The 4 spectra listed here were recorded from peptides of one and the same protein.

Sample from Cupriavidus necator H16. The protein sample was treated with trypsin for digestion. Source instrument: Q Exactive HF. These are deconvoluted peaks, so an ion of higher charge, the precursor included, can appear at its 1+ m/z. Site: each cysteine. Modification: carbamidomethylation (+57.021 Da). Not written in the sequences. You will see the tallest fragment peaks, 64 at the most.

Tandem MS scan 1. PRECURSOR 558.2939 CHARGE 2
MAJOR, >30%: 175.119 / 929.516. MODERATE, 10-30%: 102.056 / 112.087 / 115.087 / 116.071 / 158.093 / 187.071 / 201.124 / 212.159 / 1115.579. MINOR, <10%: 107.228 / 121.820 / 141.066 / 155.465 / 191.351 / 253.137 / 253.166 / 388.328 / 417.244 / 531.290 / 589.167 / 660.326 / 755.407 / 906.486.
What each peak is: 102.056 is immonium E, 112.087 is immonium R-NH3, 158.093 is y1-NH3, 175.119 is y1, 187.071 is b2, 417.244 is y3, 531.290 is y4, 660.326 is y5, 929.516 is y7, 1115.579 is precursor
Candidate peptides:
1. ADIRENLER: very high, 99%

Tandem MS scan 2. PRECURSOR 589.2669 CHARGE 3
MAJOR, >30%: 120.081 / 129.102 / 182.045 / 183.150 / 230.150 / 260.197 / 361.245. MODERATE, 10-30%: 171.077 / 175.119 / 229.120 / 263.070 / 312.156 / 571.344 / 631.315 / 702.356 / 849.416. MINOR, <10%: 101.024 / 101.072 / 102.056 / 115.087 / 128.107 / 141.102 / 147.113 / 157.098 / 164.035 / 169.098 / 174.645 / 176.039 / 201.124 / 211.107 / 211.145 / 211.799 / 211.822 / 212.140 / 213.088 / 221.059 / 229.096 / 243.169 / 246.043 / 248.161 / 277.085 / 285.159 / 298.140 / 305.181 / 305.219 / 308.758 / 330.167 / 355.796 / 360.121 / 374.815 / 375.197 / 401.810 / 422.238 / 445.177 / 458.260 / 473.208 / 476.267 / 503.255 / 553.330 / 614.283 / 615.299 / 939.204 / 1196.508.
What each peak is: 101.072 is immonium Q, 102.056 is immonium E, 120.081 is immonium F, 175.119 is y1, 263.070 is b2, 360.121 is b3, 375.197 is y3, 473.208 is b4, 503.255 is y4, 614.283 is y5-NH3, 631.315 is y5, 702.356 is y6, 849.416 is y7
Candidate peptides:
1. DM(+15.99)PIPAEM(+15.99)FAQQAER: very high, 99%

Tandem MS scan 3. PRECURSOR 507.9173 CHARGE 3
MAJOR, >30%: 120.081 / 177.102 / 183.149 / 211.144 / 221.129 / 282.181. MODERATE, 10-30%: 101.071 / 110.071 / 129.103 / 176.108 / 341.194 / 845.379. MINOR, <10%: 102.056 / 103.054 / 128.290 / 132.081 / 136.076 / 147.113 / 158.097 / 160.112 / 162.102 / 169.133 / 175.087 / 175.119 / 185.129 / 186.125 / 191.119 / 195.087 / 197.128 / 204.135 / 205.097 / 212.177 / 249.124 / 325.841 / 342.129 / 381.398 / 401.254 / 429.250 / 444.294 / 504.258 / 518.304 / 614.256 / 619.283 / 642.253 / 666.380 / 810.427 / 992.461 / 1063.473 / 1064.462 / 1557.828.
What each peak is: 102.056 is immonium E, 110.071 is immonium H, 120.081 is immonium F, 129.103 is y1-H2O, 136.076 is immonium Y, 147.113 is y1, 183.149 is internal PL-CO, 185.129 is internal LA, 186.125 is y2-H2O, 195.087 is internal HG, 204.135 is y2, 211.144 is internal PL, 221.129 is a2, 249.124 is b2, 282.181 is internal PLA, 341.194 is y3, 342.129 is internal PED, 429.250 is internal FPLA, 504.258 is y4, 619.283 is y5, 642.253 is internal PEDYH, 845.379 is y7
Candidate peptides:
1. TFPLAFPEDYHGK: very high, 99%

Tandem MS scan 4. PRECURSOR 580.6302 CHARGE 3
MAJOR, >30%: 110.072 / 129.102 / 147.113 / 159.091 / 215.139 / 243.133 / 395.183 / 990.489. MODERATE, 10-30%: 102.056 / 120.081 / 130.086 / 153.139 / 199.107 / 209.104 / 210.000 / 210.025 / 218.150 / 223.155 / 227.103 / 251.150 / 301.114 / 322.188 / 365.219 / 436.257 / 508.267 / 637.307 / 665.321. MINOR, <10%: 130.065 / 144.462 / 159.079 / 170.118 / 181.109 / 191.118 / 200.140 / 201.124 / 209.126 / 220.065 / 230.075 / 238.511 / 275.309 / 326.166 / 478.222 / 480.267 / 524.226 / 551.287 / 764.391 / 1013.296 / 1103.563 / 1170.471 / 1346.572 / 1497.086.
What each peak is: 102.056 is immonium E, 110.072 is immonium H, 120.081 is immonium F, 129.102 is y1-H2O, 130.086 is y1-NH3, 147.113 is y1, 159.091 is immonium W, 181.109 is internal AH-CO, 199.107 is internal PE-CO, 200.140 is y2-H2O, 201.124 is y2-NH3, 209.104 is internal AH, 215.139 is a2, 218.150 is y2, 223.155 is internal HL-CO, 227.103 is internal PE, 230.075 is internal ND, 243.133 is b2, 251.150 is internal HL, 301.114 is internal NDA, 322.188 is internal AHL, 365.219 is y3, 395.183 is internal WAH, 436.257 is y4, 508.267 is internal WAHL, 524.226 is internal EWAH, 551.287 is y5, 637.307 is b5, 665.321 is y6, 764.391 is y7, 990.489 is y9, 1103.563 is y10
Candidate peptides:
1. IEWAHLPEVNDAFAK: very high, 99%

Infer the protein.
Trigger factor (tig, Q0KBK5).

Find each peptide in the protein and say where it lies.
TFPLAFPEDYHGK (224-236), IEWAHLPEVNDAFAK (252-266), ADIRENLER (280-288), DMPIPAEMFAQQAER (344-358).

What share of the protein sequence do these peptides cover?
12% of the protein: 52 of 451 residues.